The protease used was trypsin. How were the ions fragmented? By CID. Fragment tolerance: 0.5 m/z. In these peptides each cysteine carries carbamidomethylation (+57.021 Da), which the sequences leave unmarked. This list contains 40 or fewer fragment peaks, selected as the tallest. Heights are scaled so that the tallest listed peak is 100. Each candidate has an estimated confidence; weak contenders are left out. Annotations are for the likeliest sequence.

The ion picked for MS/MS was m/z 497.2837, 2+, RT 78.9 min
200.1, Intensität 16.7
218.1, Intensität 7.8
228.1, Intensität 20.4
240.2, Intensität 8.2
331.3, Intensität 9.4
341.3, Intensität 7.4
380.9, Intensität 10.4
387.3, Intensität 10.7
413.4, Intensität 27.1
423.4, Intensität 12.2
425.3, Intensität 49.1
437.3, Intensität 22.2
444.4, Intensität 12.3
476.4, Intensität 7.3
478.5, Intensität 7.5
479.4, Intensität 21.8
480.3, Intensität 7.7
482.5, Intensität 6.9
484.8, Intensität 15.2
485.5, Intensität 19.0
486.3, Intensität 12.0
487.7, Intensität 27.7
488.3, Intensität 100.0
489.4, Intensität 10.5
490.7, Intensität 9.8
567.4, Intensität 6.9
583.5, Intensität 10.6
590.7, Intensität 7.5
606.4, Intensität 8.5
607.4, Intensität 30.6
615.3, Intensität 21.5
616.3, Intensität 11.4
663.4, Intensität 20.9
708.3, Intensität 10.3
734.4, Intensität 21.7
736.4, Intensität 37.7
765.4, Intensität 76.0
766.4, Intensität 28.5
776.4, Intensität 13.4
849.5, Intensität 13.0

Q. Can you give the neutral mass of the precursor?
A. 992.553 Da, i.e. (m/z − 1.00728) × 2.

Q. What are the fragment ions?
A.
ion	m/z
y2-H2O	200.1
y2	218.1
b3-H2O	240.2
y3	331.3
b4	387.3
y7++	425.3
y4	444.4
prec-H2O++	488.3
y5	607.4
b6	663.4
y6	736.4
b7	776.4
y7	849.5

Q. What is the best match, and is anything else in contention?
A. GSLEYLIAK
Reliability: 0.99

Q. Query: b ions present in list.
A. b4, b6 and b7.

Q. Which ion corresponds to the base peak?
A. The ion at m/z 488.3 is prec-H2O++, corresponding to the whole peptide after loss of water.

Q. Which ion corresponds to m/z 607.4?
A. The m/z 607.4 peak is y5, meaning the last 5 residues (YLIAK), charge 1+.